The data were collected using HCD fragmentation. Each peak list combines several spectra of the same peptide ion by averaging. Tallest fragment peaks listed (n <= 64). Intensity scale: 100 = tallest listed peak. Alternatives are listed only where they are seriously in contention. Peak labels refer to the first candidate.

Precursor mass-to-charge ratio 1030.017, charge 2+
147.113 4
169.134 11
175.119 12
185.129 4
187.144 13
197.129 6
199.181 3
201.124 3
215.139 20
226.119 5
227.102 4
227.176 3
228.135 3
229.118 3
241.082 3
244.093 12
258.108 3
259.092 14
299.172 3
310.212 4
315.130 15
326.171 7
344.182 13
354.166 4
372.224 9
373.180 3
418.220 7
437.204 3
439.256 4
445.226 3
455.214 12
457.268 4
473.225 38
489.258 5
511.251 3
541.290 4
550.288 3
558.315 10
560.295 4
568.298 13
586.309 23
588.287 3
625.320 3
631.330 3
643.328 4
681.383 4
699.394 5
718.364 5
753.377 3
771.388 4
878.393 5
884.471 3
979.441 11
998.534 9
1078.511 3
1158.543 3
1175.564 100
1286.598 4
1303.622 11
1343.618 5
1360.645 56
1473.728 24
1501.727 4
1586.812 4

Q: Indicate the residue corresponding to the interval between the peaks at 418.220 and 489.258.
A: They sit 71.038 apart, and that matches alanine (A) (residue mass 71.037).

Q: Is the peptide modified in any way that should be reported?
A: Yes, list carbamidomethylation on C12.

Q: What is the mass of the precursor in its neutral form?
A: The value is 2058.019 Da, the product of (m/z − 1.00728) and 2.

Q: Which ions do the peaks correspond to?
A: 175.119 -> y1 +R | 418.220 -> y3 +GW | 489.258 -> y4 +A | 560.295 -> y5 +A | 631.330 -> y6 +A | 718.364 -> y7 +S | 878.393 -> y8 +C(cam) | 979.441 -> y9 +T | 1078.511 -> y10 +V | 1175.564 -> y11 +P | 588.287 -> y11^2 | 1303.622 -> y12 +Q | 1360.645 -> y13 +G | 1473.728 -> y14 +I | 1586.812 -> y15 +I | 215.139 -> b2 +TL | 344.182 -> b3 +E | 473.225 -> b4 +E | 586.309 -> b5 +I | 699.394 -> b6 +I | 884.471 -> b8 +GQ | 1158.543 -> y11-NH3 | 1286.598 -> y12-NH3 | 1343.618 -> y13-NH3 | 197.129 -> b2-H2O | 326.171 -> b3-H2O | 455.214 -> b4-H2O | 568.298 -> b5-H2O | 681.383 -> b6-H2O | 187.144 -> a2 | 445.226 -> a4 | 558.315 -> a5 | 199.181 -> internal II-CO | 201.124 -> internal VT | 226.119 -> internal QP | 227.176 -> internal II | 241.082 -> internal EE-H2O | 259.092 -> internal EE | 299.172 -> internal IGQ

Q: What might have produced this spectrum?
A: TLEEIIGQPVTC(cam)SAAAGWR
Certainty: almost certain, 99%
Also possible: none

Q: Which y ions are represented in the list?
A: y1, y3, y4, y5, y6, y7, y8, y9, y10, y11, y12, y13, y14 and y15.